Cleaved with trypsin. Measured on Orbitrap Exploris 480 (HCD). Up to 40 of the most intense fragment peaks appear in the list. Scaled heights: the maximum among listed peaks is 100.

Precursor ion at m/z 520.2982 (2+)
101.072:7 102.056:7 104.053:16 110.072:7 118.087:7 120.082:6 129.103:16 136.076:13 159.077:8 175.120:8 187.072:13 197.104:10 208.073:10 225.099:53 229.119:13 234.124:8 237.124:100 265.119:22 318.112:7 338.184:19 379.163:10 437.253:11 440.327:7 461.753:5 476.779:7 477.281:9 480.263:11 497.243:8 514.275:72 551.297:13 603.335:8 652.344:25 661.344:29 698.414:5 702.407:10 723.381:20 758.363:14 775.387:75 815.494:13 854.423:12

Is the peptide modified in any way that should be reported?
None.

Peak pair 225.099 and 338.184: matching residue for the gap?
gap=113.085; residue=leucine or isoleucine (L/I); residue mass=113.084

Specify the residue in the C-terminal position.
Valine, symbol V.

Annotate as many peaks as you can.
y1 +V	118.087
y5	603.335
y6 +V	702.407
y7 +L	815.494
y8++ +H	476.779
b2 +SH	225.099
b3 +L	338.184
b4 +V	437.253
b8++	461.753
y2-H2O	229.119
a2	197.104
internal LVKV	440.327
imm. E	102.056
imm. H	110.072

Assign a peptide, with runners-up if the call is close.
  SHLVKVEEV [99%]

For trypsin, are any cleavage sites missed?
n = 1; after K5.

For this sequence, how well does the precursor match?
Since the calculated m/z is 520.2928, the error works out to +10.5 ppm.

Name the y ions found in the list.
y1, y5, y6, y7 and y8.